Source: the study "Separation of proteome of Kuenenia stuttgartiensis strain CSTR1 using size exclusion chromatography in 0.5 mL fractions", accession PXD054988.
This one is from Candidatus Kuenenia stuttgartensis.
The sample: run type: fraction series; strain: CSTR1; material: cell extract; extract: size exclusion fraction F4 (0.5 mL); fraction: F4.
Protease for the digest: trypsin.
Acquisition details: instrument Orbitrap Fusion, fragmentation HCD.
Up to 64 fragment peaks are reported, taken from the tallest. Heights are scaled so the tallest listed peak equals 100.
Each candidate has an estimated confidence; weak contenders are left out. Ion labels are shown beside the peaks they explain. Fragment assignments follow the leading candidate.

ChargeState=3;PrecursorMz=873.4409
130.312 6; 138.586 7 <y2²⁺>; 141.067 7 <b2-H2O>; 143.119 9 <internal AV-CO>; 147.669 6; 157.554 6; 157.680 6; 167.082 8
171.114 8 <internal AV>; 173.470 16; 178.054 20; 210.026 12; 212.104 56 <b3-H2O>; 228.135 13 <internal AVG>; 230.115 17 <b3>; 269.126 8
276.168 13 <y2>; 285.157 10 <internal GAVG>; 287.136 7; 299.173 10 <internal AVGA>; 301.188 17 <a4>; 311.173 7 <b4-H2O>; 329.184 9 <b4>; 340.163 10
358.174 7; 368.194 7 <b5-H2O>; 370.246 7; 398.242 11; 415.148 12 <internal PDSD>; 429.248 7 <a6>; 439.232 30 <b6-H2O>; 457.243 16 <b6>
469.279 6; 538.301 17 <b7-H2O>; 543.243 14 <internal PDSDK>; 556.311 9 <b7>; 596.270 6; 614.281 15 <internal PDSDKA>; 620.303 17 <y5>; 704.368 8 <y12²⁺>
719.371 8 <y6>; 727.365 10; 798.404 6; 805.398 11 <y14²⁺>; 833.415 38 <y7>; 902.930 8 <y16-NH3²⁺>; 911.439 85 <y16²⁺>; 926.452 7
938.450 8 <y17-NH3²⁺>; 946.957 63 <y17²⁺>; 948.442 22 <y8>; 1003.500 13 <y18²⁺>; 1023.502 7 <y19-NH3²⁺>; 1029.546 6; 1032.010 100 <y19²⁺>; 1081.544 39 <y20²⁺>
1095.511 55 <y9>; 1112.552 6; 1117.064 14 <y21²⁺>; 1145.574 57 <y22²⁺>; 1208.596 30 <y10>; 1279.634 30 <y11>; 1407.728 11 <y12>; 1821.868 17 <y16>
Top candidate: GTAVGAVGIAPDSDKAIFDNVNTETR, probability 99%
Modifications: none | Calculated mass: 2617.2984 Da | Precursor error: +1.0 ppm | Intensity explained: 84% | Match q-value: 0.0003 | Observed mass: 2617.301 Da | Cleavage: one end was not made by the enzyme | Stretches of unproven order: G1-A3, P11-D12, S13-D14, N22-E24, T25-R26